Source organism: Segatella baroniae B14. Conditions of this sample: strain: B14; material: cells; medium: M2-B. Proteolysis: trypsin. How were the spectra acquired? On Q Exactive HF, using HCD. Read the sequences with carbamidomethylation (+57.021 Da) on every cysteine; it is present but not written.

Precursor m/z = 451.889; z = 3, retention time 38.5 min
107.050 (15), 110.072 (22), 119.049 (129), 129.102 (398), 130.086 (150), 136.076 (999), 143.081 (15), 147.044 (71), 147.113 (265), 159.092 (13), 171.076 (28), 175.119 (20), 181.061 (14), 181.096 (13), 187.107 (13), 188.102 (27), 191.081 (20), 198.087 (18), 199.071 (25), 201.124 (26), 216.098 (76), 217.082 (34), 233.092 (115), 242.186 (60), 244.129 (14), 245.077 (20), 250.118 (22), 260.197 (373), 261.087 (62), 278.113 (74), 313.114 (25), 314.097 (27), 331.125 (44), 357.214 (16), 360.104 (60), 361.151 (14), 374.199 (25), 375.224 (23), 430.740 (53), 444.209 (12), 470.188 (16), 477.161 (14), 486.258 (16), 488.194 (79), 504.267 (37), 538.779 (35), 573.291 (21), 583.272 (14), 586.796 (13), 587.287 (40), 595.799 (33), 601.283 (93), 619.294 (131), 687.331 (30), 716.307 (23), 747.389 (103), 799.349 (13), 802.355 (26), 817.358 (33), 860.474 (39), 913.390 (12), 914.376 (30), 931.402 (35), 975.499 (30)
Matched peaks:
mz,ion
129.10,y1-H2O
130.09,y1-NH3
136.08,imm. Y
147.11,y1
188.10,int NT-CO
198.09,int NT-H2O
199.07,int TD-H2O
216.10,int NT
217.08,int TD
242.19,y2-H2O
244.13,int KD
245.08,int DE
250.12,a2
260.20,y2
261.09,b2-NH3
278.11,b2
313.11,int NTD-H2O
331.13,int NTD
357.21,y3-H2O
360.10,int DED
361.15,b3-H2O
374.20,y6(2+)
375.22,y3
430.74,y7(2+)
444.21,int NTDI
477.16,b4-NH3
486.26,y4-H2O
504.27,y4
538.78,y9(2+)
586.80,y10-H2O(2+)
587.29,y10-NH3(2+)
595.80,y10(2+)
601.28,y5-H2O
619.29,y5
747.39,y6
860.47,y7
975.50,y8
Peptide call: YNTDIKDEDIK - secure, 99%
Modifications: none
Formula: C58H92N14O23
Explained intensity: 80%
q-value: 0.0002
Species: Segatella baroniae
Precursor neutral mass: 1352.645 Da